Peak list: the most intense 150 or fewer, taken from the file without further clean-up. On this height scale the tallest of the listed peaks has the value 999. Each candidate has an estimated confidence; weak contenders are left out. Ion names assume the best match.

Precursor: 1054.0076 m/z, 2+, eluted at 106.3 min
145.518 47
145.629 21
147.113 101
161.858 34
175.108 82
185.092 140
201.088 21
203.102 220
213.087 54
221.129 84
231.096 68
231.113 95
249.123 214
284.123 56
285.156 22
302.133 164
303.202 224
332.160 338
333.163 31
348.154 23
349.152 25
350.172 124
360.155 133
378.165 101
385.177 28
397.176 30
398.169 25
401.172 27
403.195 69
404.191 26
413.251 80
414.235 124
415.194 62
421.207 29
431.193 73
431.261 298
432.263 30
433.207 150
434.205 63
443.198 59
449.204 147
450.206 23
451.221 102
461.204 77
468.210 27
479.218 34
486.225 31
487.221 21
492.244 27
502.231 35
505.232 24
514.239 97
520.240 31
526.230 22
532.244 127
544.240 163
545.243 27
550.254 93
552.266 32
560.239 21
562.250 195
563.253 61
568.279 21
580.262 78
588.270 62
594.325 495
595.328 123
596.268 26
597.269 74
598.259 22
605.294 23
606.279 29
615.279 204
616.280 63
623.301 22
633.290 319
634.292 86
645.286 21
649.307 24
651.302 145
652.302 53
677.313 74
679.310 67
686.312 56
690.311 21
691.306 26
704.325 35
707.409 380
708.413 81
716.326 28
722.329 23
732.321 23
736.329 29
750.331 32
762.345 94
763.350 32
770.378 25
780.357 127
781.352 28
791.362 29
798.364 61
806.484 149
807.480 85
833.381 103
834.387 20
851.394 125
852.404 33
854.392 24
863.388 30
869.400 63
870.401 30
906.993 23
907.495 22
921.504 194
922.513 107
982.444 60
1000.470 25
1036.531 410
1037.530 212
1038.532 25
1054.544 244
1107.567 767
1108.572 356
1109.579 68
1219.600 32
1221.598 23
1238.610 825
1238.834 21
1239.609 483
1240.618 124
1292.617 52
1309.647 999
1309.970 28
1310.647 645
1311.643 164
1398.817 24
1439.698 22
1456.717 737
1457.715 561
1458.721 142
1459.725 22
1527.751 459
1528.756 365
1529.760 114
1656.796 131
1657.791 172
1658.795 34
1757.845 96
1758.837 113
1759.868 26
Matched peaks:
147.113  y1 +K
303.202  y3 +GV
431.261  y4 +Q
594.325  y5 +Y
707.409  y6 +L
806.484  y7 +V
921.504  y8 +D
1036.531  y9 +D
1107.567  y10 +A
1238.610  y11 +M
1309.647  y12 +A
1456.717  y13 +F
1527.751  y14 +A
1656.796  y15 +E
1757.845  y16 +T
203.102  b2 +TT
350.172  b3 +F
451.221  b4 +T
580.262  b5 +E
651.302  b6 +A
798.364  b7 +F
869.400  b8 +A
413.251  y4-H2O
414.235  y4-NH3
1292.617  y12-NH3
1439.698  y13-NH3
185.092  b2-H2O
332.160  b3-H2O
433.207  b4-H2O
562.250  b5-H2O
633.290  b6-H2O
780.357  b7-H2O
851.394  b8-H2O
175.108  a2
552.266  a5
623.301  a6
201.088  int. EA
213.087  int. TE-H2O
221.129  int. TF-CO
231.096  int. TE
231.113  int. TF-H2O
249.123  int. TF
284.123  int. TEA-H2O
285.156  int. QGV
302.133  int. TEA
348.154  int. EAF
349.152  int. YQG
360.155  int. FTE-H2O
378.165  int. FTE
449.204  int. FTEA
479.218  int. TFTE
333.163  b3-H2O iso1
432.263  y4 iso1
450.206  int. FTEA iso1
563.253  b5-H2O iso1
595.328  y5 iso1
634.292  b6-H2O iso1
652.302  b6 iso1
708.413  y6 iso1
807.480  y7 iso1
852.404  b8-H2O iso1
870.401  b8 iso1
922.513  y8 iso1
1037.530  y9 iso1
1038.532  y9 iso2
1108.572  y10 iso1
1109.579  y10 iso2
1239.609  y11 iso1
1240.618  y11 iso2
1310.647  y12 iso1
1311.643  y12 iso2
1457.715  y13 iso1
1458.721  y13 iso2
1459.725  y13 iso3
1528.756  y14 iso1
1529.760  y14 iso2
1657.791  y15 iso1
1658.795  y15 iso2
1758.837  y16 iso1
Call: TTFTEAFAMADDVLYQGVK
Estimated confidence: 99%
Modifications: none
Theoretical neutral mass: 2105.9980 Da
Mass error: +1.3 ppm
Explained intensity: 81%
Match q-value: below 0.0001
Protein: Cell division protein FtsZ (ftsZ, A1BAK7)
Protein positions: 182-200
Taxon: Paracoccus denitrificans
Stretches of unproven order: G17-V18

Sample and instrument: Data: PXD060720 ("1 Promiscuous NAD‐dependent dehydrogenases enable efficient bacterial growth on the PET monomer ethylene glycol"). Taxon: Paracoccus denitrificans SD1. Recorded for this sample: material: cells. The peptides result from digestion with trypsin. These are HCD spectra acquired on Orbitrap Exploris 480.